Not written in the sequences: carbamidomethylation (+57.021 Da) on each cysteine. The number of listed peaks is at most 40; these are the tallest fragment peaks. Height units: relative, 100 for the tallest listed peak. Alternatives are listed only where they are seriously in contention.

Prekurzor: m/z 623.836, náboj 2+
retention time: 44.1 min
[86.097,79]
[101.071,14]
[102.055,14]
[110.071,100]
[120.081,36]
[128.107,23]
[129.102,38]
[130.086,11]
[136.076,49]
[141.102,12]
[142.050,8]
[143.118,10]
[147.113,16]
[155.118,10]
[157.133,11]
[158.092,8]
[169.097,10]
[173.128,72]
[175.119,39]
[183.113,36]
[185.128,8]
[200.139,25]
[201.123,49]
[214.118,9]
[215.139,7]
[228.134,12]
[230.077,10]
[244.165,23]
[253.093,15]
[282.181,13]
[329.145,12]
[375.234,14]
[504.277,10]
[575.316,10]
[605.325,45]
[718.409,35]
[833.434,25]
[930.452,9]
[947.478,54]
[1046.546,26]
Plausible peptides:
* VTVNDITETVR [0.99]
Monoisotopic mass: 1245.6565 Da
Backbone bonds with an ion: 8 of 10
Protein's organism: Escherichia coli
Measured neutral mass: 1245.657 Da
What each peak is:
mz,ion
86.097,immonium L/I
102.055,immonium E
158.092,y1-NH3
173.128,a2
175.119,y1
183.113,b2-H2O
201.123,b2
214.118,int. VN
215.139,int. IT
230.077,int. ND
282.181,b3-H2O
329.145,int. VND
375.234,y3
504.277,y4
605.325,y5
718.409,y6
833.434,y7
930.452,y8-NH3
947.478,y8
1046.546,y9

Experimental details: Sample: Escherichia coli. Enzyme used for proteolysis: trypsin. Mass spectrometer Q Exactive, fragmentation HCD.